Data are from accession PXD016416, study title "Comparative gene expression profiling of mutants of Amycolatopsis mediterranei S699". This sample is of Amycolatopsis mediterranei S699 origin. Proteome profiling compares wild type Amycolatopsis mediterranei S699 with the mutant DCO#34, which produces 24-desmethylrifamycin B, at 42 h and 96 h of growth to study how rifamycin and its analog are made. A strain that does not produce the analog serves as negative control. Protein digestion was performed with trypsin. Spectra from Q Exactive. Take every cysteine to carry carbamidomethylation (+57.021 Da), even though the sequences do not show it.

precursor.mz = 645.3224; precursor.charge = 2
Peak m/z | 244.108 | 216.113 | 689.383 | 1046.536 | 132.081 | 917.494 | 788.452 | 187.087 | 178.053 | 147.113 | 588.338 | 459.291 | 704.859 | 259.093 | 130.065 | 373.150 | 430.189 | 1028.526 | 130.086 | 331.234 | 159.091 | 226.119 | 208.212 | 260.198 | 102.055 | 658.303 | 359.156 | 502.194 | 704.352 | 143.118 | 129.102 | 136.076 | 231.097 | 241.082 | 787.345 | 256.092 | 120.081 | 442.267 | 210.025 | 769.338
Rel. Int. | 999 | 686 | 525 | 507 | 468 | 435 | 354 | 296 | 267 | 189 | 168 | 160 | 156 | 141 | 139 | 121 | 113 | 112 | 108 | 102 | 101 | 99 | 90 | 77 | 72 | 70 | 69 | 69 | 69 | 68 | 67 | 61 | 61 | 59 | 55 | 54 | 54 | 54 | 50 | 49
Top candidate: GWEEVTEQAIK (confidence 0.99)
Molecular formula: C57H88N14O20 | Precursor mass error: +0.2 ppm | Cleavages seen: 9 of 10 | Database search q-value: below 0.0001 | From protein: Uracil-DNA glycosylase (ung, A0A9R0NTB0)
Ions assigned:
mz,ion
102.055,imm. E
129.102,y1-H2O+
130.086,y1-NH3+
147.113,y1+
159.091,imm. W
216.113,a2+
231.097,internal TE
241.082,internal EE-H2O
244.108,b2+
259.093,internal EE
260.198,y2+
331.234,y3+
359.156,internal TEQ
373.150,b3+
442.267,y4-NH3+
459.291,y4+
502.194,b4+
588.338,y5+
689.383,y6+
788.452,y7+
917.494,y8+
1028.526,y9-H2O+
1046.536,y9+